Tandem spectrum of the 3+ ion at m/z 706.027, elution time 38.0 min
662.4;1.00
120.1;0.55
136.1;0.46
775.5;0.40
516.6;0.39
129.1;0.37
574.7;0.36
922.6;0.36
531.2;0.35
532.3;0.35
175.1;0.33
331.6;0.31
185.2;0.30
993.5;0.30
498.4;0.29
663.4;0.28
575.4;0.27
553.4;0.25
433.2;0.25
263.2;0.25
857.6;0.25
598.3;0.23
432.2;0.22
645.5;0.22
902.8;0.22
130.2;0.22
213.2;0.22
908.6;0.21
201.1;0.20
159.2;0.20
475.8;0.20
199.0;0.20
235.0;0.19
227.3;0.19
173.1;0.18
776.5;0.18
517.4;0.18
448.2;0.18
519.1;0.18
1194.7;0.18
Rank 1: RVYIM[+15.9949]DNSQAFLPNYLR (99%)
Theoretical neutral mass: 2115.0571 Da
Matched intensity: 48%
Bond coverage: 6 of 16
Protein: Chaperone protein HtpG (htpG, P57555)
Position in protein: 303-319
Fragment annotation: 175.1 y(1), 662.4 y(5), 331.6 y(5)++, 775.5 y(6), 922.6 y(7), 993.5 y(8), 498.4 b(8)++, 1194.7 b(10), 598.3 b(10)++, 433.2 y(3)-H2O, 553.4 b(9)-H2O++, 129.1 a(1), 120.1 F immonium, 136.1 Y immonium, 663.4 y(5) iso1

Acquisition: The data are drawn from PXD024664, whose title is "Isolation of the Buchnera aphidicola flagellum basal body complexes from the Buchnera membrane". Biological source: Buchnera aphidicola str. APS (Acyrthosiphon pisum). Tests a procedure to isolate flagellum basal body complexes from the membrane of the aphid endosymbiont Buchnera aphidicola. Samples were taken at five successive purification steps (lysate, pH 10, first spin, third spin, final pellet) and analysed by proteomics to follow the enrichment of flagellum-related proteins. Proteins were proteolysed with trypsin. MS instrument: Orbitrap Fusion. Fragment tolerance: 0.5 m/z.